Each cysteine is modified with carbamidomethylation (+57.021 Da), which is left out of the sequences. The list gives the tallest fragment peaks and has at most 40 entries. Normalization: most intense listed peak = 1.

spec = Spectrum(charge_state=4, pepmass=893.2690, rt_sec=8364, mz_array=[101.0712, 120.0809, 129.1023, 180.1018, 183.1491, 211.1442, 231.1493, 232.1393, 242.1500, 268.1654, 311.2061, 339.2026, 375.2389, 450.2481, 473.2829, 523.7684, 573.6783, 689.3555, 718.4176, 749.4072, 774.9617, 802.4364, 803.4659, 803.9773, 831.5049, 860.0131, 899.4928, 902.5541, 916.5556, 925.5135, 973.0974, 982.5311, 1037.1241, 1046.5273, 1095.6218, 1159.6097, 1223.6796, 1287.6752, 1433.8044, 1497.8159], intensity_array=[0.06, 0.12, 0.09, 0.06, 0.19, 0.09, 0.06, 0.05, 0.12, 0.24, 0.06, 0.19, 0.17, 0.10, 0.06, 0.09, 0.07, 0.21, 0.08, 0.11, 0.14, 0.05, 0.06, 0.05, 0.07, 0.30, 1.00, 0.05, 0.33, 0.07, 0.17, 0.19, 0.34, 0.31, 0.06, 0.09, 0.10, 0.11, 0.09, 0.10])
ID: KVFPPNLEKPTLAIIGLIQPLGAIM(+15.99)PISELQGR (99%)
Calculated monoisotopic mass: 3569.0419 Da
Precursor error: +1.4 ppm
Matched intensity: 89%
Bonds covered: 17 of 32
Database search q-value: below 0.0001
Taxon: Mus musculus
Order taken from the database: K1-F3, P4-E8, K9-A13, P20-L21, G22-A23, S28-E29, L30-Q31, G32-R33
Ion assignments: [(899.4928, "y8"), (1037.1241, "b19++"), (916.5556, "b17++"), (1046.5273, "y9"), (860.0131, "b16++"), (268.1654, "int. PLG"), (689.3555, "y6"), (339.2026, "int. IQP"), (982.5311, "y9-CH4SO"), (375.2389, "b3"), (973.0974, "b18++"), (774.9617, "b14++"), (242.1500, "int. IQ"), (120.0809, "immonium F"), (1287.6752, "y12"), (749.4072, "y14++"), (450.2481, "y8++"), (1497.8159, "y14"), (1223.6796, "y12-CH4SO"), (523.7684, "y9++"), (211.1442, "b2-NH3"), (1159.6097, "y10"), (1433.8044, "y14-CH4SO"), (718.4176, "b13++"), (925.5135, "b8"), (573.6783, "b16+++"), (831.5049, "b15++"), (101.0712, "immonium Q"), (473.2829, "y4"), (1095.6218, "y10-CH4SO"), (232.1393, "y2"), (802.4364, "y7")]

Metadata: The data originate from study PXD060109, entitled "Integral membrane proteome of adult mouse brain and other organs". Origin (species): Mus musculus. Sample conditions: genotype: wild type; material: bladder; extract: integral membrane fraction (carbonate-extracted); time: adult. Digested with trypsin.